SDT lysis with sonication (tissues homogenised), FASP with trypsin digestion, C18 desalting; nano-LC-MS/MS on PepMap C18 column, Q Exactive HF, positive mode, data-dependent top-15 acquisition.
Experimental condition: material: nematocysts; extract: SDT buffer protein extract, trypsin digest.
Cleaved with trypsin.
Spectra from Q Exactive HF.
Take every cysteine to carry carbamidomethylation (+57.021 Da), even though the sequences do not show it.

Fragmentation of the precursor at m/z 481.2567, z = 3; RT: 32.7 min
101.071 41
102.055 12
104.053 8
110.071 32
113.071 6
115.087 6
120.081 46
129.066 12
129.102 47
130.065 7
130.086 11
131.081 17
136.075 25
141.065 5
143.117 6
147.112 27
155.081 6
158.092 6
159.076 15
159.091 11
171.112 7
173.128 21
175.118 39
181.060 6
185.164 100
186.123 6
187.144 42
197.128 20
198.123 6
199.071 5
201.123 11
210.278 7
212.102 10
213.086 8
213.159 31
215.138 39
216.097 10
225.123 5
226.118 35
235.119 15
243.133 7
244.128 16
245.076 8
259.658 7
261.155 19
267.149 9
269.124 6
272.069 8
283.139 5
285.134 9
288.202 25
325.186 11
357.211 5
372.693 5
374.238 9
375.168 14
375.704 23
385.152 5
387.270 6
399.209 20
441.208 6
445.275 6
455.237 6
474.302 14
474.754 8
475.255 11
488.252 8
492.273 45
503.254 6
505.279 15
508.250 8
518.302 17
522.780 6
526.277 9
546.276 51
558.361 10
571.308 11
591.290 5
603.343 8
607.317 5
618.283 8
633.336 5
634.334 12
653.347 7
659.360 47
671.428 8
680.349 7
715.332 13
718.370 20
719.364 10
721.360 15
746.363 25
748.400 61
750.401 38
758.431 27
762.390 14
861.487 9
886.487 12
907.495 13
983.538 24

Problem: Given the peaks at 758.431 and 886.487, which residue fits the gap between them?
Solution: Here the gap is 128.056, a match for glutamine (Q) with its residue mass of 128.059.

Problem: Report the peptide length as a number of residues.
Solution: Number of residues: 13.

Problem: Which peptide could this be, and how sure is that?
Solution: ASQTAPQVLFSHR
Estimated confidence: 0.99

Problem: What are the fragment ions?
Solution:
ion	m/z
y4	546.276
y5	659.360
immonium F	120.081
y8^2	492.273
immonium Q	101.071
y1	175.118
immonium H	110.071
y6	758.431
y8	983.538
y3	399.209
a2	131.081
b2	159.076
y7	886.487
int(PQV)	325.186
parent-18^3	475.255
b5-18	441.208
y1-17	158.092
b3-18	269.124
b2-18	141.065
y11-18^2	633.336
Probable co-eluting peptide: VLSGVMINK [z=2] - y1 147.112, b2 213.159, y2 261.155, b4 357.211, y3 374.238, y4 505.279, y7 748.400, y8 861.487